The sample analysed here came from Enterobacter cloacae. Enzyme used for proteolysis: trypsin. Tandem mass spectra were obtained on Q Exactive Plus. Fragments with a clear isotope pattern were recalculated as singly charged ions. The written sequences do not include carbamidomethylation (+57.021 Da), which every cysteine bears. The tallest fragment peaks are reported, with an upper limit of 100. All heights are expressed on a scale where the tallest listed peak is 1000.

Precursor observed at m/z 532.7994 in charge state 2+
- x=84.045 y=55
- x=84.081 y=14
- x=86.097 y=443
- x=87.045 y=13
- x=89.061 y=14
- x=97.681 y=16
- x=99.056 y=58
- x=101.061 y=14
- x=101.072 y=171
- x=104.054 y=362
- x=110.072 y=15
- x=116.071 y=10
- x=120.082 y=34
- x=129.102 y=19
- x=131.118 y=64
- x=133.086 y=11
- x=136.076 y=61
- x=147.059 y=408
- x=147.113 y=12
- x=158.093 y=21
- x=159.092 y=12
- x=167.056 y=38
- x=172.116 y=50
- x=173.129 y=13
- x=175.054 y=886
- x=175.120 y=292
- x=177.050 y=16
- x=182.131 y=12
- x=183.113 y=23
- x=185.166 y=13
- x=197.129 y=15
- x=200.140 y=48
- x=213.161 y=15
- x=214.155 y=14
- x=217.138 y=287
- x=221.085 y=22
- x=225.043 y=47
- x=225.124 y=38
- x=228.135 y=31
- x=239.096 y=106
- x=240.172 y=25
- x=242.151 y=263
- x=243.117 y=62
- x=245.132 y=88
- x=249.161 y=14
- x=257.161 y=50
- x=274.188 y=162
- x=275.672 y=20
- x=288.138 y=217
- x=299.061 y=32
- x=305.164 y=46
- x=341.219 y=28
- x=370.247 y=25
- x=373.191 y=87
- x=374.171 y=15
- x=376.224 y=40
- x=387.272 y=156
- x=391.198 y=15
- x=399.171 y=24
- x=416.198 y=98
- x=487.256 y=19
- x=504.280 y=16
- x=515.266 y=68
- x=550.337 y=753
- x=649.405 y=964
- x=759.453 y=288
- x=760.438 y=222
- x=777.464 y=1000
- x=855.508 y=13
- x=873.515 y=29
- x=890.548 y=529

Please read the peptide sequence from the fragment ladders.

The neutral mass calculated from the precursor m/z 532.7994 and charge 2+ is 1063.584 Da.

y series, C-terminal end first, starting from the mass of water plus a proton (19.018):
y1 175.120: +156.102 = R
y2 274.188: +99.068 = V
y3 387.272: +113.084 = L/I
y4 550.337: +163.065 = Y
y5 649.405: +99.068 = V
y6 777.464: +128.059 = Q
y7 890.548: +113.084 = L/I
Going from the last y ion to the whole peptide (MH+): 174.04 = a gap (residues unknown)

The b-ion series, read from the N-terminus, with a start of 1.007 (one proton):
b? 175.054: +174.047 = possibly S + S
b? 288.138: +113.084 = L/I
b? 416.198: +128.060 = Q
b? 515.266: +99.068 = V

That gives <gap 174.047>LQVYLVR; these steps do not settle the rest. Mass does not tell L from I, so L stands for either.

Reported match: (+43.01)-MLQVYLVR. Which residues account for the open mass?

(+43.01)-M weighs 174.046, for the gap of 174.047.
Whole peptide: calculated 1063.585 Da, measured 1063.584.

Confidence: strong
Peak assignments: 84.05 [imm Q-NH3], 86.10 [imm L/I], 101.07 [imm Q], 104.05 [imm M], 136.08 [imm Y], 147.06 [a1], 158.09 [y1-NH3], 175.05 [b1], 175.12 [y1], 185.17 [int(LV-CO)], 200.14 [int(QV-CO)], 213.16 [int(LV)], 214.16 [int(LQ-CO)], 228.14 [int(QV)], 242.15 [int(LQ)], 257.16 [y2-NH3], 274.19 [y2], 275.67 [y4 2+], 288.14 [b2], 341.22 [int(LQV)], 370.25 [y3-NH3], 376.22 [int(VYL)], 387.27 [y3], 391.20 [int(QVY)], 399.17 [b3-NH3], 416.20 [b3], 504.28 [int(LQVY)], 515.27 [b4], 550.34 [y4], 649.41 [y5], 760.44 [y6-NH3], 777.46 [y6], 873.52 [y7-NH3], 890.55 [y7]